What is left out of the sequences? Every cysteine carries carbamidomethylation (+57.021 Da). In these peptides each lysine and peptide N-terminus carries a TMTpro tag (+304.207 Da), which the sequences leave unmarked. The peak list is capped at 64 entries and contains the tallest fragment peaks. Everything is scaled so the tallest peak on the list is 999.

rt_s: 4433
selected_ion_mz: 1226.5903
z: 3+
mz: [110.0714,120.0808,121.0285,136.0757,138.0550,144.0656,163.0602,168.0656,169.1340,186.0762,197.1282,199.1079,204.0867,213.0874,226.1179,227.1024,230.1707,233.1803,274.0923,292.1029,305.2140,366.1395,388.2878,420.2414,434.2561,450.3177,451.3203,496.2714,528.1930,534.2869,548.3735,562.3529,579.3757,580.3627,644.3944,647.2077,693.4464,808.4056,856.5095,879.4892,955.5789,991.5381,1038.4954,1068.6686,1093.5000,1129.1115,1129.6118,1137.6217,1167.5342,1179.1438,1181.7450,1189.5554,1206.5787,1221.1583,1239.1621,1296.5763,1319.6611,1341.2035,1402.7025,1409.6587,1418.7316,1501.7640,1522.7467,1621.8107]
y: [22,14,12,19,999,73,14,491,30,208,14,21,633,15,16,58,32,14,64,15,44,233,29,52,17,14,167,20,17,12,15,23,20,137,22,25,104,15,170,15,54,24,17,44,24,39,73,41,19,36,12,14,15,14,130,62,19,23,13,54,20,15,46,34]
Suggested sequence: DNATEEEILVYLEK carrying about 1404 Da of N-glycan of unsettled composition - 90%
Measured neutral mass: 3676.749 Da
Peak identities: 136.0757 (immonium Y), 138.0550 (oxonium HexNAc fragment), 144.0656 (oxonium HexNAc fragment), 168.0656 (oxonium HexNAc-2H2O), 186.0762 (oxonium HexNAc-H2O), 204.0867 (oxonium HexNAc), 305.2140 (cleaved tag), 366.1395 (oxonium HexHexNAc), 420.2414 (b1+), 451.3203 (y1+), 528.1930 (oxonium Hex2HexNAc), 534.2869 (b2+), 562.3529 (y2-H2O+), 580.3627 (y2+), 693.4464 (y3+), 856.5095 (y4+), 955.5789 (y5+), 1068.6686 (y6+), 1093.5000 (b7+), 1137.6217 (Y0++), 1181.7450 (y7+), 1189.5554 (b8-NH3+), 1206.5787 (b8+), 1239.1621 (Y1++), 1319.6611 (b9+), 1418.7316 (b10+)

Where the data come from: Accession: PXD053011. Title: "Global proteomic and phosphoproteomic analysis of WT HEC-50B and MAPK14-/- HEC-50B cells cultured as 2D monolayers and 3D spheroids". Taxon: Homo sapiens. Sample conditions: strain: HEC-50B; material: cells; time: 12 days culture; extract: phosphopeptides (Fe-NTA enrichment); mixed conditions: wild type and MAPK14 knockout, 2D monolayer and 3D spheroid; fraction: 1. The protease here was trypsin. The measurements used Orbitrap Exploris 480 as the mass spectrometer and HCD for fragmentation.